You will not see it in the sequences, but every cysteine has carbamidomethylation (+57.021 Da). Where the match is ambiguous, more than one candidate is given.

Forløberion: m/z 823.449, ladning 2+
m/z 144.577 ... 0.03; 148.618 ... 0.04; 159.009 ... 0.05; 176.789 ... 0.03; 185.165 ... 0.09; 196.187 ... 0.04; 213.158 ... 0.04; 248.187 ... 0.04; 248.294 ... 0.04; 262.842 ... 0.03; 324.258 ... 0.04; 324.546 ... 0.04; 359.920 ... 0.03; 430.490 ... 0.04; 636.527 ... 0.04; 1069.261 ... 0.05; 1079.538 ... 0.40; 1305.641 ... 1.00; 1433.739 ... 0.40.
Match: VIKPEPLSPDNSPPR, probability 0.60
Measured neutral mass: 1644.883 Da
Peak labels: {"a_2": 185.165, "b_2": 213.158, "y_10": 1079.538, "y_12": 1305.641, "y_13": 1433.739}

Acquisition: The sample under study is from Caenorhabditis elegans. The sample: material: whole worm lysate, RNA bait pulldown; time: gravid adult; medium: NGM plates with E. coli HB101. Peptides were produced with trypsin as the protease. MS used: Q Exactive. Charge deconvolution was applied to those fragments whose charge was readable.